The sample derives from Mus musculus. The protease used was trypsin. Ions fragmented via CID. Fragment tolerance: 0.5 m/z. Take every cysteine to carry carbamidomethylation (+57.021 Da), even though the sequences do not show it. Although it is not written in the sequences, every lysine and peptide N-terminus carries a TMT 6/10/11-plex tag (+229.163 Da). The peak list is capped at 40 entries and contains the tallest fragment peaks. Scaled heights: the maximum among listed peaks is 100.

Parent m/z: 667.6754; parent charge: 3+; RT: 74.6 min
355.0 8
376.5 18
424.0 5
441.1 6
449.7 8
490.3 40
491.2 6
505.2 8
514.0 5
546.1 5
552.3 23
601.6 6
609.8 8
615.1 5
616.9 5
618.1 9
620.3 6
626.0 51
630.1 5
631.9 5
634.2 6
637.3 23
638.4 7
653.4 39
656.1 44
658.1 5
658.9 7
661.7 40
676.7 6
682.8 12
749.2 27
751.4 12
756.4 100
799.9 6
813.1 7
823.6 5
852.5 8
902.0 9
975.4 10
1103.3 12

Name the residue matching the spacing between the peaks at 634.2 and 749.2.
gap=115.0; residue=aspartate (D); residue mass=115.0

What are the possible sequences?
* QEFDPEQFNFNK, firm

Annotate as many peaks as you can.
y2 490.3 | y3 637.3 | y4 751.4 | y5^2 449.7 | y6^2 514.0 | b3 634.2 | b4 749.2 | b6 975.4 | b7 1103.3 | b7^2 552.3 | b8^2 626.0 | b9^2 682.8 | b10^2 756.4 | y3-NH3 620.3 | b8-H2O^2 616.9 | y4^2 or y1 376.5 | y8-H2O^2 or y8-NH3^2 618.1 | p-H2O^3 661.7 | y2 13C 491.2 | y3 13C 638.4